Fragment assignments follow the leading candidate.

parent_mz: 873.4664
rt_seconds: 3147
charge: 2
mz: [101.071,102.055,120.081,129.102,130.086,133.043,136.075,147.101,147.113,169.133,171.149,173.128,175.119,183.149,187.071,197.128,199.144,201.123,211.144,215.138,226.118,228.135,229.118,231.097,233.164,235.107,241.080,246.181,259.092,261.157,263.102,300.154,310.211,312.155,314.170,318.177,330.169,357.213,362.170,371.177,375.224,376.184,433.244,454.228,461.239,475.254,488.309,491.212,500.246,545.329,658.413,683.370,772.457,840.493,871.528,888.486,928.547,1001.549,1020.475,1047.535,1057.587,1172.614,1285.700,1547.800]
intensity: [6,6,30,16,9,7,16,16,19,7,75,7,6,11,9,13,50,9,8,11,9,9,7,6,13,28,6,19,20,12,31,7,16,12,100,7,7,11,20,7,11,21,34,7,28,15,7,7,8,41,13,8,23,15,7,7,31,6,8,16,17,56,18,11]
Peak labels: 147.11 = y1 +K | 246.18 = y2 +V | 375.22 = y3 +E | 488.31 = y4 +L | 545.33 = y5 +G | 658.41 = y6 +I | 772.46 = y7 +N | 871.53 = y8 +V | 928.55 = y9 +G | 1057.59 = y10 +E | 1172.61 = y11 +D | 1285.70 = y12 +I | 1547.80 = y14 +DF | 199.14 = b2 +VV | 314.17 = b3 +D | 461.24 = b4 +F | 129.10 = y1-H2O | 130.09 = y1-NH3 | 357.21 = y3-H2O | 171.15 = a2 | 433.24 = a4 | 187.07 = int. EG | 201.12 = int. ID-CO | 228.14 = int. NI | 229.12 = int. ID | 233.16 = int. FI-CO | 235.11 = int. DF-CO | 261.16 = int. FI | 263.10 = int. DF | 300.15 = int. GLE | 362.17 = int. VDF | 376.18 = int. DFI | 475.25 = int. VDFI | 491.21 = int. DFID | 102.06 = immonium E | 120.08 = immonium F
Match: VVDFIDEGVNIGLEVK
Reliability: almost certain
Modifications: none
Precursor error: -3.7 ppm
Share of listed intensity explained: 75%
Cleavages seen: 14 of 15
Taxon: Homo sapiens
Observed mass: 1744.918 Da

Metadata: Sampled organism(s): Homo sapiens. Conditions of this sample: strain: HEK293T; material: cell lysate; extract: anti-FLAG immunoprecipitate, 3×FLAG peptide eluate; time: 48 h after transfection. Enzyme used for proteolysis: trypsin. Recorded with HCD fragmentation (instrument: Q Exactive HF).